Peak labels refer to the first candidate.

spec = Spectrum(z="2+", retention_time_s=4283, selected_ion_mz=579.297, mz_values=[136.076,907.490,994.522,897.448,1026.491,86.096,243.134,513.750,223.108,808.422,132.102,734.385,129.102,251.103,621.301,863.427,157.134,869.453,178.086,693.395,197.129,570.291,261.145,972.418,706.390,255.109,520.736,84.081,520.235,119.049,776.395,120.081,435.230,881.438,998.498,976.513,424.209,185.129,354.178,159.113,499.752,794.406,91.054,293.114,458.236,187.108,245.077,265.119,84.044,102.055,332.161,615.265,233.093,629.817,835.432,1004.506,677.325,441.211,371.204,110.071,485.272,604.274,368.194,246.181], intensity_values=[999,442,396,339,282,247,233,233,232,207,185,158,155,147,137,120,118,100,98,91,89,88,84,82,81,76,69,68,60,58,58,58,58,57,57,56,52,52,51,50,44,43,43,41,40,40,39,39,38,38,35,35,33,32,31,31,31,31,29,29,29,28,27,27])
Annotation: 132.10 (y(1)), 261.15 (y(2)), 424.21 (y(3)), 693.40 (y(5)), 808.42 (y(6)), 907.49 (y(7)), 994.52 (y(8)), 251.10 (b(2)), 621.30 (b(5)), 734.39 (b(6)), 897.45 (b(7)), 1026.49 (b(8)), 513.75 (b(8)++), 243.13 (y(2)-H2O), 976.51 (y(8)-H2O), 233.09 (b(2)-H2O), 332.16 (b(3)-H2O), 604.27 (b(5)-NH3), 223.11 (a(2)), 706.39 (a(6)), 869.45 (a(7)), 998.50 (a(8)), 570.29 (precursor-H2O++), 159.11 (SV-CO internal), 187.11 (SV internal), 265.12 (YE-CO internal), 293.11 (YE internal), 371.20 (VDR internal), 458.24 (SVDR internal), 84.04 (immonium E-H2O), 86.10 (immonium L/I), 102.06 (immonium E), 136.08 (immonium Y)
Best candidate: YSVDRLYEL
Certainty: 99%
Modified residues: none; Theoretical neutral mass: 1156.5764 Da; Matched intensity: 75%; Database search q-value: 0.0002; Source protein: Multifunctional protein CAD (CAD, P27708); Organism: Homo sapiens; Observed mass: 1156.579 Da

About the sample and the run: In terms of species, the sample is from Homo sapiens. The sample: run type: fraction series; strain: SK-N-MC expressing HLA-A*02:01; material: cells; health: Ewing sarcoma; treatment: interferon gamma; dose: 100 IU/mL; time: 24 h; extract: HLA class I peptides (bb7.2 immunoprecipitation); fraction: 4. Digestion enzyme: none used. MS/MS on Orbitrap Fusion, fragmentation by HCD.